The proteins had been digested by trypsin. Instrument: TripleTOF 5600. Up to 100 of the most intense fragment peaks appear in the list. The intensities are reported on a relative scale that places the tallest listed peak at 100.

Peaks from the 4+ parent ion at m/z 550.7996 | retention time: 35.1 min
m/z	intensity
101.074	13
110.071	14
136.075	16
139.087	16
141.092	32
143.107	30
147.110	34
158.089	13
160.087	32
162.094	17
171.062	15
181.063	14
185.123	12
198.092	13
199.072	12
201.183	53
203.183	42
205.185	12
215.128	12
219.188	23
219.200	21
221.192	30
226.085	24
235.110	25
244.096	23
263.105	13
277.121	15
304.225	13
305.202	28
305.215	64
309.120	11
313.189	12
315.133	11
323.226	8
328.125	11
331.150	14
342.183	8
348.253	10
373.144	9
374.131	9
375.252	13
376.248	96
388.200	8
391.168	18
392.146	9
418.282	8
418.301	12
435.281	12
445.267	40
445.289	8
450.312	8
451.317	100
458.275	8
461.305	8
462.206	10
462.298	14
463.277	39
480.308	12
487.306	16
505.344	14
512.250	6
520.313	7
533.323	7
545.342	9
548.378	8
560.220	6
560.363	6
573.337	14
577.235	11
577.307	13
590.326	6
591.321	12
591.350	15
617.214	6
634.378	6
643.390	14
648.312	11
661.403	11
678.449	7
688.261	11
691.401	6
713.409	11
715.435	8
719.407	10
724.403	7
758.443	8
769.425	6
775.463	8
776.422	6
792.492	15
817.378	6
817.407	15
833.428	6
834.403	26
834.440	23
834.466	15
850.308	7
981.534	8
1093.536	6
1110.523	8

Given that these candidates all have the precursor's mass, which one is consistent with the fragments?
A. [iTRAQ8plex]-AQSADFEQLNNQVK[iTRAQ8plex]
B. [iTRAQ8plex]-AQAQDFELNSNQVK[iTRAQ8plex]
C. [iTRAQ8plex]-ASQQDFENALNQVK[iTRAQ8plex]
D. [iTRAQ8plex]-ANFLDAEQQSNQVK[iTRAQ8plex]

[iTRAQ8plex]-ASQQDFENALNQVK[iTRAQ8plex] (C).

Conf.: confident, 99%
Peaks accounted for:
305.22: whole tag
315.13: int. ENA
348.25: a1
376.25: b1
392.15: int. DFE
435.28: a2
445.27: b2-H2O
451.32: y1
463.28: b2
573.34: b3-H2O
591.35: b3
678.45: y3
719.41: b4
775.46: y4-NH3
792.49: y4
817.41: b5-NH3
834.44: b5
1110.52: b7